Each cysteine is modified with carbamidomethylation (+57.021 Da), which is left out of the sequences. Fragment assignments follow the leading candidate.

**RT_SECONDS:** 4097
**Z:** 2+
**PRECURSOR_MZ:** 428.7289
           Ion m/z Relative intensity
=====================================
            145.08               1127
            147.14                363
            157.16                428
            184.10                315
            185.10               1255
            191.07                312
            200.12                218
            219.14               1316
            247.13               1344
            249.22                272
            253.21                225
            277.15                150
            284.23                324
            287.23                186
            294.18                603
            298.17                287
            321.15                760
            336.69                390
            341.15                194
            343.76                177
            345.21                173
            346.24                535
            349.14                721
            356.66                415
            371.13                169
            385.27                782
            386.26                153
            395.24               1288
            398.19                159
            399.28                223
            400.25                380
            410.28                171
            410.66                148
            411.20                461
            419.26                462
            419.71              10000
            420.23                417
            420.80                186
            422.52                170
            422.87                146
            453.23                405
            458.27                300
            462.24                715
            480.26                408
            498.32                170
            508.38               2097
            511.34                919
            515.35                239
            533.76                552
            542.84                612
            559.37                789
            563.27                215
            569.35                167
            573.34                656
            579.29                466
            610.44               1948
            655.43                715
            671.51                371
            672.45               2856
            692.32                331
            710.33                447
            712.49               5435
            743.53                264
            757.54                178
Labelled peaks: y1 = 147.14 | y2 = 294.18 | y3 = 395.24 | y4 = 508.38 | y5 = 655.43 | y6 = 712.49 | y7^2 = 400.25 | b2 = 145.08 | b4 = 349.14 | b5 = 462.24 | b6 = 563.27 | b7 = 710.33 | b3-H2O = 184.10 | b3-NH3 = 185.10 | b7-H2O = 692.32 | a4 = 321.15 | p-H2O^2 = 419.71
What it could be:
#1 GSGFITFK 0.99
Mods: none
Mass error: -6.8 ppm
Explained intensity: 55%
Bonds covered: 7 of 7
Observed mass: 855.443 Da
Order taken from the database: none

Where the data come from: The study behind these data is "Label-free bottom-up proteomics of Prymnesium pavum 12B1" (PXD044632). The sample material stems from Prymnesium parvum. Recorded for this sample: strain: 12B1; material: lyophilized cell pellet; extract: tryptic peptides (urea/SDS lysate). Proteins were subjected to digestion with trypsin. Spectra from Orbitrap Fusion, fragmentation method CID. Fragment m/z values are accurate only to about 0.5.